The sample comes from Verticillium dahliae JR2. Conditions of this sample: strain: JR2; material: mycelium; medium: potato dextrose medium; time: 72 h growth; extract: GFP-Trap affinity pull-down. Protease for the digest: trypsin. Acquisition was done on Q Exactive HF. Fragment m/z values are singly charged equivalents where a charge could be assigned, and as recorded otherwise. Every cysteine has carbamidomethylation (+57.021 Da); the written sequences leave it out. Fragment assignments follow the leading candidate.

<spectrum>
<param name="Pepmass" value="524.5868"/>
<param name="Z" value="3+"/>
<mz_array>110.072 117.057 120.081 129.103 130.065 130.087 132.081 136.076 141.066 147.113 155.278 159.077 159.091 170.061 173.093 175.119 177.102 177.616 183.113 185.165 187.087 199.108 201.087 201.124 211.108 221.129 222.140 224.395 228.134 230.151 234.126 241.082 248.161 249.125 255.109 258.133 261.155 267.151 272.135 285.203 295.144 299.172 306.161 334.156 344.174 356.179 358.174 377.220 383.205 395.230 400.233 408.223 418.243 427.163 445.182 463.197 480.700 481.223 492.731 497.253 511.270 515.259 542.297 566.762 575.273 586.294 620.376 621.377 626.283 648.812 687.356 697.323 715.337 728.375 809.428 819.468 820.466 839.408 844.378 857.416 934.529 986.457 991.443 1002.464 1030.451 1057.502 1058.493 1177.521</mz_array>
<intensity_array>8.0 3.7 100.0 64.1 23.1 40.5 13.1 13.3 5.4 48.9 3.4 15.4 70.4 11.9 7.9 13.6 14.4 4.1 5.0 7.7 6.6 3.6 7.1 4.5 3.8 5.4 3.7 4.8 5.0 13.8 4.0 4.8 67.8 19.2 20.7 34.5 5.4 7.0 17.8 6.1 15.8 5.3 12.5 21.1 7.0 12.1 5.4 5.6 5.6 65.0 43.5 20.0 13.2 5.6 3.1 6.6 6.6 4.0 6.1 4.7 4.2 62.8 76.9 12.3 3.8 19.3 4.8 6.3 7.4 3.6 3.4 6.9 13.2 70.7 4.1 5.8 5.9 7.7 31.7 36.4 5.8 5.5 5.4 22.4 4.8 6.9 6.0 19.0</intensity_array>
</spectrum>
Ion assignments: 147.11 is y1 +K, 248.16 is y2 +T, 395.23 is y3 +F, 542.30 is y4 +F, 728.38 is y5 +W, 857.42 is y6 +E, 986.46 is y7 +E, 1057.50 is y8 +A, 272.14 is b2 +N[Deamidated]R, 400.23 is b3 +K, 515.26 is b4 +D, 258.13 is b4^2, 586.29 is b5 +A, 715.34 is b6 +E, 358.17 is b6^2, 844.38 is b7 +E, 1030.45 is b8 +W, 1177.52 is b9 +F, 129.10 is y1-H2O, 130.09 is y1-NH3, 230.15 is y2-H2O, 377.22 is y3-H2O, 356.18 is y5-NH3^2, 839.41 is y6-H2O, 255.11 is b2-NH3, 383.21 is b3-NH3, 497.25 is b4-H2O, 249.13 is b4-H2O^2, 697.32 is b6-H2O, 1002.46 is a8, 173.09 is internal-AE-CO, 201.09 is internal-AE, 267.15 is internal-FF-CO, 285.20 is internal-RK, 295.14 is internal-FF, 306.16 is internal-WF-CO, 334.16 is internal-WF, 463.20 is internal-EWF, 481.22 is internal-WFF, 120.08 is imm F, 159.09 is imm W
Top hit: N[Deamidated]RKDAEEWFFTK 99%
Modifications: deamidation on N1
Molecular formula: C72H102N18O22
Precursor error: -1.9 ppm
Share of listed intensity explained: 77%
Bonds covered: 10 of 11
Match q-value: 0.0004
Protein match: Keratin, type I cytoskeletal 14 (KRT14, P02533)
Species: Homo sapiens
Observed mass: 1570.739 Da
Residues the ladder does not order: N1-R2